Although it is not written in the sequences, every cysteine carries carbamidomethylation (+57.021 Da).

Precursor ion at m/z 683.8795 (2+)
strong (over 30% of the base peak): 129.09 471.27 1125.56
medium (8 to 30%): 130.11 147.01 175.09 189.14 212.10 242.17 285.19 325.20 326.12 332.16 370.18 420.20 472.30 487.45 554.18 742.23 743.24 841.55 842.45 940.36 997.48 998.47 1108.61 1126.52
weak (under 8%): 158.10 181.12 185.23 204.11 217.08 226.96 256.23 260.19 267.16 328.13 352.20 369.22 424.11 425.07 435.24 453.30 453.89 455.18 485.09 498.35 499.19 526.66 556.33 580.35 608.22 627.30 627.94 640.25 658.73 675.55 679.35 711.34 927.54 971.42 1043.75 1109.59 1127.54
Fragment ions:
mz,ion
158.10,y1-NH3
175.09,y1
242.17,b2
352.20,b3-H2O
370.18,b3
425.07,y3
498.35,a5
556.33,y4
627.30,y11++
742.23,y6
841.55,y7
940.36,y8
997.48,y9
998.47,y9 13C
1108.61,y10-NH3
1109.59,y10-NH3 13C
1125.56,y10
1126.52,y10 13C
Peptide call: IKQGVVSVMSYR [secure, 99%]
Formula: C60H103N17O17S; From protein: Complement C5 (C5, P06684); Protein positions: 1053-1064; Organism: Mus musculus

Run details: The sample was taken from Mus musculus. The proteins had been digested by trypsin. The fragment scans are low resolution (about ±0.5 m/z).